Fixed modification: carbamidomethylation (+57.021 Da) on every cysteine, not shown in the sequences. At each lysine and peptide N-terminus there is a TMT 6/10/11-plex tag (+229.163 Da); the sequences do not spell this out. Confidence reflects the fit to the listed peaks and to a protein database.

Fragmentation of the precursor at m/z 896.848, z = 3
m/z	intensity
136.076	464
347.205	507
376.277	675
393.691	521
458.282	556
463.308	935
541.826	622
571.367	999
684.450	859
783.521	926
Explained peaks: 136.076 = Y immonium, 376.277 = y1, 458.282 = b2, 463.308 = y2, 571.367 = b3, 684.450 = b4, 783.521 = b5
Putative IDs:
1. LDILVNNAYAGVQAILDNVSK, 90%
Formula: C115[13C]8H204N28[15N]2O36; Calculated monoisotopic mass: 2687.5264 Da; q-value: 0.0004; From protein: Dehydrogenase/reductase (SDR family) member 1 (dhrs1, Q6GQN9); Measured neutral mass: 2687.522 Da; Stretches of unproven order: L1-D2, N6-V19

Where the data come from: Sample origin: Danio rerio. The sample: material: testis; time: 21 days exposure. Cleaved with trypsin. Mass spectrometer used: Q Exactive.